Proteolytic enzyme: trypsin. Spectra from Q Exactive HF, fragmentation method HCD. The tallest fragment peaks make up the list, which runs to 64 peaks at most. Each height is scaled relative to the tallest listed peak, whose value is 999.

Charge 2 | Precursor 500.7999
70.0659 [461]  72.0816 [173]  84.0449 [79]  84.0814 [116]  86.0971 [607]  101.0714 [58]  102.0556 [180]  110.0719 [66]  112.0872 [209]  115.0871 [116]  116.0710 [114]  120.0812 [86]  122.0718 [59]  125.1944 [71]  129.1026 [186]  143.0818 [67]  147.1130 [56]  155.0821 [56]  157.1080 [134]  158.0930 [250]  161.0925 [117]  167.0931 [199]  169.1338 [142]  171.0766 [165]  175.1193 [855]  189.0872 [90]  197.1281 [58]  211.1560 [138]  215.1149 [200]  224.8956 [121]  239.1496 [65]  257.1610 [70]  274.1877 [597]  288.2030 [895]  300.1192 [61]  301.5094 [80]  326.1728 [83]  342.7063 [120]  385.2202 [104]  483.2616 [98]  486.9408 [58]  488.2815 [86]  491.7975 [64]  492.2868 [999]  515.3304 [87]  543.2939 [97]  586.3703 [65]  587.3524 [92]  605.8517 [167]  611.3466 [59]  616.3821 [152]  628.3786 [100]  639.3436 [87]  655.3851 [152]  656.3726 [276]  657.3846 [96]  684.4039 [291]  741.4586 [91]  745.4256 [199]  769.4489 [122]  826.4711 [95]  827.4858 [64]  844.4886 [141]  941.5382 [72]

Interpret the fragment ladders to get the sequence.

With m/z 500.7999 and charge 2+, the precursor has a neutral mass of 999.585 Da.

y series (read from the C-terminus; start 19.018, water plus a proton):
y1 175.1193: +156.1015 = R
y? 616.3821: +441.2628 = a gap, not read here
y? 745.4256: +129.0435 = E
y? 844.4886: +99.0630 = V
Last y -> MH+ (whole peptide): 156.10 = R

In the b series, reading runs from the N-terminus and begins at a proton (1.007):
b? 385.2202: +384.2129 = a gap, not read here
b? 543.2939: +158.0737 = possibly A + S, or G + T
b? 656.3726: +113.0787 = L/I
b? 769.4489: +113.0763 = L/I
b? 826.4711: +57.0222 = G
Beyond the last b ion, up to the whole peptide (MH+, less water): 156.11 = R

What the steps support is RVE(158.0737 Da)LLGR; they leave the rest open. L stands for leucine or isoleucine, which have the same mass.

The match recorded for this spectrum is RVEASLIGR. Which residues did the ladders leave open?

- AS: calculated 158.069, observed 158.0737
Its calculated mass is 999.583 Da, and the precursor gives 999.585.

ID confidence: 0.99
Ion assignments: p-NH3^2+ (492.2868); y1 (175.1193); L/I immonium (86.0971); b6 (656.3726); y1-NH3 (158.0930); R-NH3 immonium (112.0872); y2-NH3 (215.1149); y7 (745.4256); E immonium (102.0556); V immonium (72.0816); y6 (616.3821); y8 (844.4886); y1-H2O (157.1080); b7 (769.4489); b3 (385.2202); a6 (628.3786); b5 (543.2939); b8 (826.4711); a7 (741.4586); b6-NH3 (639.3436); E-H2O immonium (84.0449); b2-NH3 (239.1496); p-H2O^2+ (491.7975)